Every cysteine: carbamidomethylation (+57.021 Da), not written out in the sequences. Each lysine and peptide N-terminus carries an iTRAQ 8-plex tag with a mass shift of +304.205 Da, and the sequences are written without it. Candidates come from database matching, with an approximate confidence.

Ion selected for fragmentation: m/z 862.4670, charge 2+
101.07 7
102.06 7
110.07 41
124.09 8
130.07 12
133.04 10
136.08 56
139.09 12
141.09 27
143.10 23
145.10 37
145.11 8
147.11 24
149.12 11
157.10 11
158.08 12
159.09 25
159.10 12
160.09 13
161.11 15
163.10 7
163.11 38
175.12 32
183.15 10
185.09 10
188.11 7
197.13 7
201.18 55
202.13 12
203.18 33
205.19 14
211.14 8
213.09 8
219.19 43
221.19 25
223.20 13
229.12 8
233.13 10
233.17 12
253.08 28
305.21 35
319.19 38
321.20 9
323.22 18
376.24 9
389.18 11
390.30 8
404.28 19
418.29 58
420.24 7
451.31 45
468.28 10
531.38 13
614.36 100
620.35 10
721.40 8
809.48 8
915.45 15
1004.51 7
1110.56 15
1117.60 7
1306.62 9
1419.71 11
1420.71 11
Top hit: LLYN[Deamidated]GEDPLTQR
Reliability: 0.30
Measured neutral mass: 1722.919 Da
Ion assignments: y5 at 614.36 | b1 at 418.29 | imm Y at 136.08 | y1 at 175.12 | y8 at 915.45 | b7 at 1110.56 | b2 at 531.38 | y11 at 1306.62 | a1 at 390.30 | b4 at 809.48 | imm Q at 101.07 | imm E at 102.06

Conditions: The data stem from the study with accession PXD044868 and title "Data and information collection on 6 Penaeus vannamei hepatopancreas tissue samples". The sample is from Penaeus vannamei. The sample: material: hepatopancreas; treatment: white spot syndrome virus infection; time: 12 h post infection. Protease used: trypsin. Acquisition instrument: Q Exactive HF.